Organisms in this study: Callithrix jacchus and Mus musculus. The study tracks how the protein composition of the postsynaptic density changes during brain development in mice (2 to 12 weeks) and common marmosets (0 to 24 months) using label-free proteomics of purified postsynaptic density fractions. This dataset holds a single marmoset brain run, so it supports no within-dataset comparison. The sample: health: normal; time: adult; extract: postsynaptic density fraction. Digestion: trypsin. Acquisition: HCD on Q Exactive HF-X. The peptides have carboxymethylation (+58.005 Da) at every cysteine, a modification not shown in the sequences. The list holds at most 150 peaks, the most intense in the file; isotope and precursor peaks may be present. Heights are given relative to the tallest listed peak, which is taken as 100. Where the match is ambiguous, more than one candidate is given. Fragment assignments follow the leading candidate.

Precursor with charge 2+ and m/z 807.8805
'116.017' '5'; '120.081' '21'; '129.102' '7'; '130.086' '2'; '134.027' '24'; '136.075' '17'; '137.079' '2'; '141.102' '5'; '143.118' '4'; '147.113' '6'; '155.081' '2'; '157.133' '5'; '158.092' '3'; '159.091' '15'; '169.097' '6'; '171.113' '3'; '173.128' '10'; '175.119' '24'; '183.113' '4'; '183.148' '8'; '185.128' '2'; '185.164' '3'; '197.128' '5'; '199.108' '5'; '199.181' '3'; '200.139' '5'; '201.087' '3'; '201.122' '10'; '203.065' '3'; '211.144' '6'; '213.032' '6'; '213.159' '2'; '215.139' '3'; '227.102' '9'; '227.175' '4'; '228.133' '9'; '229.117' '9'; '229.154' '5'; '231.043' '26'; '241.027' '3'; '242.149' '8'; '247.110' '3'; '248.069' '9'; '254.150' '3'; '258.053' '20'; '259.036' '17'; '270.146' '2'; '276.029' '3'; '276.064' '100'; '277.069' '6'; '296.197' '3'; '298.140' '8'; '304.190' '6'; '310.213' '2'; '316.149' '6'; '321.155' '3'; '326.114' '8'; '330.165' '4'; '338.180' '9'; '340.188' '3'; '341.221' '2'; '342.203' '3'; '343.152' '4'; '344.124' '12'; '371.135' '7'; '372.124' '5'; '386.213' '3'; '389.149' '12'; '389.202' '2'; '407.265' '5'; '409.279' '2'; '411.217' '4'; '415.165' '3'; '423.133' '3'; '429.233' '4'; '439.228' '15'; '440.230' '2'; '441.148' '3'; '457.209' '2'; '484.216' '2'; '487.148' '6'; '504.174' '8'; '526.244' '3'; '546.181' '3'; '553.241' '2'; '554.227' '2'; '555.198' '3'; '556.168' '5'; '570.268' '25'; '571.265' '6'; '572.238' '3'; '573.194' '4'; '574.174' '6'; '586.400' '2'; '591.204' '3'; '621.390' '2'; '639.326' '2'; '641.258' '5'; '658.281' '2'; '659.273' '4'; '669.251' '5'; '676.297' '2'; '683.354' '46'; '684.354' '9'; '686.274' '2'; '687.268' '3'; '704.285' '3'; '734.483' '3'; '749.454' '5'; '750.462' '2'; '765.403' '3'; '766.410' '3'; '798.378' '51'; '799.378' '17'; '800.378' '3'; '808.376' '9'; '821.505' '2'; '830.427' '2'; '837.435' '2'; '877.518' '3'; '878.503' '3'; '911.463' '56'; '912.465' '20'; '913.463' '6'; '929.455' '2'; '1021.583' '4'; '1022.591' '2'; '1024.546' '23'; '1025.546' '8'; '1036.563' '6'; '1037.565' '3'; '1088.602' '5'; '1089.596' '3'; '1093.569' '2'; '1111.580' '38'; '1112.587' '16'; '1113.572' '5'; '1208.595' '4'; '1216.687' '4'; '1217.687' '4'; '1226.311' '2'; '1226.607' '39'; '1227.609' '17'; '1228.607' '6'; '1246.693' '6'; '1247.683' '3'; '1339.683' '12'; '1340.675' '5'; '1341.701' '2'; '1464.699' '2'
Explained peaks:
- y1+, 175.119
- y2+, 338.180
- y3+, 439.228
- y4+, 570.268
- y5+, 683.354
- y6+, 798.378
- y7+, 911.463
- y8+, 1024.546
- y9+, 1111.580
- y10+, 1226.607
- y11+, 1339.683
- b2+, 276.064
- b3+, 389.149
- b4+, 504.174
- b5+, 591.204
- b6+, 704.285
- y1-NH3+, 158.092
- y2-NH3+, 321.155
- y4-NH3+, 553.241
- y9-H2O+, 1093.569
- y10-H2O+, 1208.595
- b2-H2O+, 258.053
- b2-NH3+, 259.036
- b3-H2O+, 371.135
- b3-NH3+, 372.124
- b4-NH3+, 487.148
- b5-H2O+, 573.194
- b5-NH3+, 574.174
- b6-H2O+, 686.274
- b6-NH3+, 687.268
- a1+, 134.027
- a2+, 248.069
- a6+, 676.297
- int SL-CO, 173.128
- int SL-H2O, 183.113
- int LL-CO, 199.181
- int NL-CO, 200.139
- int SL, 201.122
- int DS, 203.065
- int LL, 227.175
- int NL, 228.133
- int LD, 229.117
- int LDS-H2O, 298.140
- int LDS, 316.149
- int LLD, 342.203
- int LDSL, 429.233
- imm Y, 136.075
- imm Y isotope, 137.079
- b2+ isotope, 277.069
- y3+ isotope, 440.230
- y5+ isotope, 684.354
- y6+ isotope, 799.378
- y6+ 2nd isotope, 800.378
- y7+ isotope, 912.465
- y7+ 2nd isotope, 913.463
- y8+ isotope, 1025.546
- y9+ isotope, 1112.587
- y10+ isotope, 1227.609
- y10+ 2nd isotope, 1228.607
- y11+ isotope, 1340.675
Candidate peptides:
1. CNLDSLLDIMTYR	0.99
Modified residues: only the fixed ones; Formula: C68H111N17O24S2; Calculated monoisotopic mass: 1613.7429 Da; Explained intensity: 67%; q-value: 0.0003; Peptide ends: one end was not made by the enzyme; Stretches of unproven order: C1-N2